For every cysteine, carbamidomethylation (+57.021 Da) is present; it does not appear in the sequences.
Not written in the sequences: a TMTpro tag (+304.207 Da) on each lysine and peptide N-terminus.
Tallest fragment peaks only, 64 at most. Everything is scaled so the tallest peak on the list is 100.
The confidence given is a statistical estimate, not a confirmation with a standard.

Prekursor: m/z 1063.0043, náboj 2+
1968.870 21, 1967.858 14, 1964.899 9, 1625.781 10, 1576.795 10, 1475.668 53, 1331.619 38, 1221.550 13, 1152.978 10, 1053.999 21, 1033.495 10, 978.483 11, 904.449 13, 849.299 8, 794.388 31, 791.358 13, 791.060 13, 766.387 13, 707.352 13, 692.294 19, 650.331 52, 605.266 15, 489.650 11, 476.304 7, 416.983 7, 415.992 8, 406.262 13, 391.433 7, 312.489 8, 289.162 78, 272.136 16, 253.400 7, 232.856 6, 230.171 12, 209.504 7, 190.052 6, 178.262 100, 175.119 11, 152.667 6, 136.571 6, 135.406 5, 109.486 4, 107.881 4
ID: TEDGSPSNELVSGGSDNR
Probability: 0.99
Modifications: only the fixed ones
Elemental formula: C78[13C]7H138N24[15N]2O37
Monoisotopic mass: 2123.9892 Da
Matched intensity: 58%
Precursor neutral mass: 2123.994 Da
Residues the ladder does not order: E2-D3, P6-S7, G13-D16
Peak annotations:
y2: 289.162
y15: 1475.668
b3: 650.331
y13: 1331.619
b5: 794.388
p-H2O^2+: 1053.999
y7: 692.294
y2-NH3: 272.136
y6: 605.266
b4: 707.352
a5: 766.387
y8: 791.358
b9: 1221.550
y9: 904.449
b1: 406.262
b7: 978.483
y1: 175.119
y10: 1033.495

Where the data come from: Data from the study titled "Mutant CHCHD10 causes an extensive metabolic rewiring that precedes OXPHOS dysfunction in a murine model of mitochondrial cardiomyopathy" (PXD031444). The specimen is from Mus musculus. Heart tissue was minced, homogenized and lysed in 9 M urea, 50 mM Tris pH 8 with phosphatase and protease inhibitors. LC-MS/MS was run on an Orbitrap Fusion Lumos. The sample: material: heart. Peptides were produced with trypsin as the protease. Fragmentation was carried out by HCD, with Orbitrap Fusion Lumos as the instrument.